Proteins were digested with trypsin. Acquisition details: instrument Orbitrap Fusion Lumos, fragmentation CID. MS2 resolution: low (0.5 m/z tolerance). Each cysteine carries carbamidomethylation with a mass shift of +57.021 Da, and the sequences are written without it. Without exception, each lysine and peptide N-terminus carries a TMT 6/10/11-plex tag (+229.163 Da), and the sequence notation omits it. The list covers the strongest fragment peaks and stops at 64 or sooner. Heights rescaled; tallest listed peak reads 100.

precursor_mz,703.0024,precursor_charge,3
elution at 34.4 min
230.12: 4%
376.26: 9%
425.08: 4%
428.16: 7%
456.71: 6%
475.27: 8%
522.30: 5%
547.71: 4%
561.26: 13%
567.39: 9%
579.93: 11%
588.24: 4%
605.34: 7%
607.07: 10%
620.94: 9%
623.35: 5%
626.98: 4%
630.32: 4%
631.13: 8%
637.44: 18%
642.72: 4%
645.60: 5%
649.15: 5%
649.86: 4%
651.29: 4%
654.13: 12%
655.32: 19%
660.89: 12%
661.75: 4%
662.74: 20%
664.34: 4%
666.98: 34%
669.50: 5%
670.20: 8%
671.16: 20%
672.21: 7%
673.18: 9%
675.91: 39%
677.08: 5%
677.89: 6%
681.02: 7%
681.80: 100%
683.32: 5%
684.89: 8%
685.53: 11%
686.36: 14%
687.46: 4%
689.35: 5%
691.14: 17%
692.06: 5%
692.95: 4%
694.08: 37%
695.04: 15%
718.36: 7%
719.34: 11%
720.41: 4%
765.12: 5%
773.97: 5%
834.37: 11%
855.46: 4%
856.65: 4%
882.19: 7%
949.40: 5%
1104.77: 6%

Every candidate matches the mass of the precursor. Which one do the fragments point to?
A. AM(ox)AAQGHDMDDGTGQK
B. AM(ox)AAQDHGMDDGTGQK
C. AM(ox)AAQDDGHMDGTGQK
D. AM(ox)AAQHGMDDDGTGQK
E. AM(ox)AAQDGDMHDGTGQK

(D)

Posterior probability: 99%
Assigned peaks: y1 at 376.26, y3 at 561.26, y5 at 719.34, y6 at 834.37, y7 at 949.40, y7^2+ at 475.27, b5 at 718.36, b6 at 855.46, b6^2+ at 428.16, b7^2+ at 456.71, b8^2+ at 522.30, b9^2+ at 579.93, b10^2+ at 637.44, b13^2+ at 773.97, y5 isotope at 720.41